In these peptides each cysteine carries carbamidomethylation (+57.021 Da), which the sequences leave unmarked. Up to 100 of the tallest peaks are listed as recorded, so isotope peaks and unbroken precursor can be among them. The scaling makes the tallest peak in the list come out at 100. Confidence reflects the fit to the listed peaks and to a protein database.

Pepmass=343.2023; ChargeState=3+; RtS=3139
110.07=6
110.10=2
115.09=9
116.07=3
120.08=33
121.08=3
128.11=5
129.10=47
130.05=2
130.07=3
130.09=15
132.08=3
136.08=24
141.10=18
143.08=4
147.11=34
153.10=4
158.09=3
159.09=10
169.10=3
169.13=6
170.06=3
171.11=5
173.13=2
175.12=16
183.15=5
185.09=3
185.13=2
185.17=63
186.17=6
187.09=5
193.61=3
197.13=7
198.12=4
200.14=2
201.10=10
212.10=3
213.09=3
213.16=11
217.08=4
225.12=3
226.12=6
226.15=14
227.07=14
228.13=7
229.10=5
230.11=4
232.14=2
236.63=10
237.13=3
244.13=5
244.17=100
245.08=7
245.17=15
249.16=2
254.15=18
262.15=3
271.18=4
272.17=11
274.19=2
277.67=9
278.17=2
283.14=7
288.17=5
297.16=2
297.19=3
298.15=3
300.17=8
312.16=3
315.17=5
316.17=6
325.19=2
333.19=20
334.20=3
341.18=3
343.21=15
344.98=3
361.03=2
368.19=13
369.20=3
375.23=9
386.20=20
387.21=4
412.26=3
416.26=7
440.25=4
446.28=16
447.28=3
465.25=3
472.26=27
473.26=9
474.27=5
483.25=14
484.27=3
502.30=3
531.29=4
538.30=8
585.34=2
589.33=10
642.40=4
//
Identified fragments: 147.11 is y1 | 333.19 is y2 | 446.28 is y3 | 642.40 is y5 | 143.08 is b2 | 271.18 is b3 | 386.20 is b4 | 193.61 is b4^2 | 483.25 is b5 | 129.10 is y1-H2O | 130.09 is y1-NH3 | 316.17 is y2-NH3 | 254.15 is b3-NH3 | 368.19 is b4-H2O | 185.09 is b4-NH3^2 | 465.25 is b5-H2O | 115.09 is a2 | 343.21 is p^3 | 312.16 is int. DPV | 315.17 is int. AKD | 341.18 is int. KDP | 440.25 is int. KDPV | 159.09 is immonium W | 334.20 is y2 isotope | 369.20 is b4-H2O isotope | 387.21 is b4 isotope | 447.28 is y3 isotope
Match: AAKDPVLWK
Confidence: very strong, 99%
Could also be: nothing close
PTMs: none; Precursor error: -1.1 ppm; Explained intensity: 32%; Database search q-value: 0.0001; Neutral mass: 1026.585 Da

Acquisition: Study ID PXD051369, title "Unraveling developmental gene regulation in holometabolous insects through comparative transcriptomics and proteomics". This sample is of Bombyx mori origin. Conditions of this sample: material: whole animal; time: egg, freshly laid (white); stage: egg. Enzymatic digestion was performed using trypsin. Data were collected with HCD fragmentation on Orbitrap Exploris 480.